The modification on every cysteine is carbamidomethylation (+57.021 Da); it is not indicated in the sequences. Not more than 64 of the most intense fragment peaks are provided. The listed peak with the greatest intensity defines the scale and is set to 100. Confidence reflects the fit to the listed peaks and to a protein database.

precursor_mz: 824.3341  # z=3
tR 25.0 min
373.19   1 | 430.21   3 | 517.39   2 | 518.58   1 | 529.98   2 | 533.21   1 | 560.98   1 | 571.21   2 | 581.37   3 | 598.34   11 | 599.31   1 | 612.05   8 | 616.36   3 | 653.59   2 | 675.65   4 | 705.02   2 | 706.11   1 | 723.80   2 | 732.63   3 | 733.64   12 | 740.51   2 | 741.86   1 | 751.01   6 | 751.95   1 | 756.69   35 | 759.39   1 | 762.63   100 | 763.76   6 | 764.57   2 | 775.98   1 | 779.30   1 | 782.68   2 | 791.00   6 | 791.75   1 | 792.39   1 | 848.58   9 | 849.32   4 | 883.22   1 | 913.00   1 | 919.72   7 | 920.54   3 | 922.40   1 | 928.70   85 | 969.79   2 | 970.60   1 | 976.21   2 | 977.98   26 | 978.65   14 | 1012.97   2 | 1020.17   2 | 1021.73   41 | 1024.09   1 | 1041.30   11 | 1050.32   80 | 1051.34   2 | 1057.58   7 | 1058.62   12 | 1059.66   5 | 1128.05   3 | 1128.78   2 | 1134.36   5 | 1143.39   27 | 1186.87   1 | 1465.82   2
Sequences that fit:
- GEWGSVCDDGWGEEEDRTVCK | 0.99
PTMs: only the fixed ones
Monoisotopic mass: 2469.9802 Da
Error: +0.1 ppm
Bond coverage: 9 of 20
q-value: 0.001
Residues whose order the peaks leave open: G1-E2, G10-W11, G12-K21
Ion assignments: b4 (430.21) | b6-H2O (598.34) | b6-H2O isotope (599.31) | y10++ (612.05) | b6 (616.36) | y12++ (733.64) | y19-H2O+++ or y19-NH3+++ (756.69) | y19+++ (762.63) | y13++ (791.00) | y14++ (848.58) | y15++ (928.70) | y16++ (977.98) | y17++ (1021.73) | y18-H2O++ or y18-NH3++ (1041.30) | y18++ (1050.32) | y19++ (1143.39)

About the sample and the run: Proteins were subjected to digestion with trypsin. The instrument was LTQ Orbitrap, and the fragmentation method was CID. Expect fragment mass errors of up to 0.5 m/z.